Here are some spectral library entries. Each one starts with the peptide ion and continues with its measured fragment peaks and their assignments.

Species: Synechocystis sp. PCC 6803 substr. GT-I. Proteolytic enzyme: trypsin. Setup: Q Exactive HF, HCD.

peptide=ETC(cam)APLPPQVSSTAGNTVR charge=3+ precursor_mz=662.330
157.134 / 9, 175.119 / 4 y1, 185.128 / 15, 209.441 / 3, 226.119 / 5
231.061 / 5, 242.150 / 42, 303.177 / 3, 313.223 / 34, 323.171 / 7 int PPQ
341.218 / 9, 346.088 / 3, 353.146 / 3, 355.107 / 3, 373.117 / 5 b3-H2O
431.261 / 3, 444.154 / 4 b4-H2O, 492.777 / 39, 502.298 / 4, 546.299 / 7 y5
571.345 / 6, 573.336 / 6, 605.288 / 4, 617.336 / 6 y6, 657.344 / 22 y13²⁺
658.375 / 6, 672.301 / 5 b6, 710.383 / 5, 718.385 / 5 y7, 759.436 / 4
805.417 / 7 y8, 821.442 / 9, 887.495 / 6, 892.448 / 13 y9, 979.510 / 5
984.547 / 100, 991.517 / 7 y10, 1094.538 / 3, 1140.637 / 4, 1216.629 / 3 y12
Estimated probability: 0.99

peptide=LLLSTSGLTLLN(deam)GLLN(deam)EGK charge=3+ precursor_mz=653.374
187.144 / 6 int LT-CO, 199.108 / 7, 199.181 / 52 a2, 204.135 / 17 y2, 211.372 / 8
215.139 / 8 int LT, 227.103 / 8, 227.176 / 41 b2, 258.145 / 5 int SGL, 284.197 / 4 int GLL
286.140 / 10 int LN(deam)G, 315.167 / 8 y3-H2O, 333.177 / 22 y3, 340.260 / 5 b3, 371.229 / 6
399.224 / 5 int LLN(deam)G, 448.204 / 41 y4, 480.256 / 5 y9²⁺, 529.261 / 5, 561.288 / 20 y5
624.336 / 7, 642.344 / 9, 660.355 / 7, 672.393 / 5 b7, 674.368 / 6 y6
731.394 / 18 y7, 737.419 / 8, 755.430 / 13, 773.441 / 6, 828.413 / 9 y8-H2O
829.405 / 6, 846.421 / 100 y8, 850.502 / 8, 864.518 / 5, 868.515 / 27 b9-H2O
886.524 / 8 b9, 941.496 / 8 y9-H2O, 959.505 / 39 y9, 1072.592 / 7 y10, 1173.637 / 7 y11
Estimated probability: 0.99